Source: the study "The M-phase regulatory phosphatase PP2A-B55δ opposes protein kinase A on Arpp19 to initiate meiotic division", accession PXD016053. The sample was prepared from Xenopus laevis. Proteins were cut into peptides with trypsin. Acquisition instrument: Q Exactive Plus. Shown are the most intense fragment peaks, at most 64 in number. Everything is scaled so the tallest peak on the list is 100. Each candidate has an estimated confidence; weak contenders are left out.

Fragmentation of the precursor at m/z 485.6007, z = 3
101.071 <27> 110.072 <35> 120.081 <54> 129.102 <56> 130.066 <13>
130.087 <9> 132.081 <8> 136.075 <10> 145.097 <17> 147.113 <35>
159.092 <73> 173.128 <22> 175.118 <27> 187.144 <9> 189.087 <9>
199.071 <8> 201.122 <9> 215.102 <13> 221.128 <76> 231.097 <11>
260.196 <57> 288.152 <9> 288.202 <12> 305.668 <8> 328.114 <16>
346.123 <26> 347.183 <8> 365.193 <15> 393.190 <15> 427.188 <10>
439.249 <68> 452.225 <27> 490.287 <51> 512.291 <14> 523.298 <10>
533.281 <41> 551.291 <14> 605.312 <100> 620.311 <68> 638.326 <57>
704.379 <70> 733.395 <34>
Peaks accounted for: 110.072 is H immonium, 129.102 is y1-H2O, 130.087 is y1-NH3, 147.113 is y1, 173.128 is internal SI-CO, 201.122 is internal SI, 215.102 is internal VD, 231.097 is internal TE, 260.196 is y2, 328.114 is internal DTE-H2O, 346.123 is internal DTE, 347.183 is b3-H2O, 365.193 is b3, 452.225 is b4, 490.287 is y4, 523.298 is a5, 533.281 is b5-H2O, 551.291 is b5, 605.312 is y5, 620.311 is b6-H2O, 638.326 is b6, 704.379 is y6, 733.395 is b7-H2O
Candidate peptides:
- NIHSVSIVDTELK (prob. 99%)
Precursor mass error: +1.8 ppm; Cleavages seen: 9 of 12; Precursor neutral mass: 1453.780 Da